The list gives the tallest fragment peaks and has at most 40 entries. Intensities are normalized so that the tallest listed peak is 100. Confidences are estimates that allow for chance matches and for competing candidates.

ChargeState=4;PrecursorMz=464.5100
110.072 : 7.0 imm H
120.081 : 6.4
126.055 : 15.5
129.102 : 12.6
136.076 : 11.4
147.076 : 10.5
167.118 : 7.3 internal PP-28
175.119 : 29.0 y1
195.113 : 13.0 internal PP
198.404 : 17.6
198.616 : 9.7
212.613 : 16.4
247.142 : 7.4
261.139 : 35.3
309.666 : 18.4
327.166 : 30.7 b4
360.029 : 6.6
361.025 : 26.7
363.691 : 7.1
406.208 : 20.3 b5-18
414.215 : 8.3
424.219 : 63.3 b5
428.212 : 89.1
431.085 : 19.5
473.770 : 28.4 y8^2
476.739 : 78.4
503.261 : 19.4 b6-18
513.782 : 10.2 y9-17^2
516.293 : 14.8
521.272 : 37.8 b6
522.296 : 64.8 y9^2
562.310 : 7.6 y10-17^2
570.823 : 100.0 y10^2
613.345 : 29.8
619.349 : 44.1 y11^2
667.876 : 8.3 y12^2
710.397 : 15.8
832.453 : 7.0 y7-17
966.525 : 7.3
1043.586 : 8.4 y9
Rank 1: TPAGPPPPPPPPLRNGHR
Probability: 90%
Formula: C84H131N27O21
Calculated monoisotopic mass: 1854.0013 Da
Precursor mass error: +5.2 ppm
Matched intensity: 52%
From protein: WAS/WASL-interacting protein family member 2 (WIPF2, Q8TF74)
Location: 366-383
Order not shown by the fragments: T1-G4, P11-H17

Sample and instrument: Species: Homo sapiens. The sample: strain: HEK293; material: cells; fraction: 01. The protein sample was treated with trypsin for digestion. The peptide ions were fragmented by HCD.